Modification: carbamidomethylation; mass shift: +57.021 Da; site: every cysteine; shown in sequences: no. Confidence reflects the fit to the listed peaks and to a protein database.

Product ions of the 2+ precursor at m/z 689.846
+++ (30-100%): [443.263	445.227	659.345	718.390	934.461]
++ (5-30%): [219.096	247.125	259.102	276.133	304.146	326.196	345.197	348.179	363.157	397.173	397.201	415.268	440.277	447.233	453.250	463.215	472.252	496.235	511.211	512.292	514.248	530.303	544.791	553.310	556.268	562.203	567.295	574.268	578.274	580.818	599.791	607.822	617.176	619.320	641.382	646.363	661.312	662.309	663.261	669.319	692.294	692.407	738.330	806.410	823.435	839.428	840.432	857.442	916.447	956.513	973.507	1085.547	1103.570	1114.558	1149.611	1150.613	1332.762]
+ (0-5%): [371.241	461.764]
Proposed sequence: FQPVFVSEPTVE
Probability correct: 0.99
Modified residues: none
Monoisotopic mass: 1377.6816 Da
Backbone bonds with an ion: 8 of 11
Protein match: Chaperone protein ClpB (clpB, Q9A9T4)
Protein's organism: Caulobacter vibrioides
Order not fixed by the main ion series: F1-Q2, P3-V4, V11-E12
Annotation: y4 = 445.227, b6 = 718.390, b8 = 934.461, int(PVFV) = 443.263, b2 = 276.133, b5 = 619.320, b8-H2O = 916.447, b4 = 472.252, y10-H2O = 1085.547, b10-H2O = 1114.558, y2 = 247.125, b2-NH3 = 259.102, y5 = 574.268, int(FVSE) = 463.215, y3 = 348.179

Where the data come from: The sample was prepared from Caulobacter vibrioides NA1000. Sample conditions: strain: NA1000; medium: PYE. Digestion protease: trypsin. For these measurements the instrument was timsTOF Pro.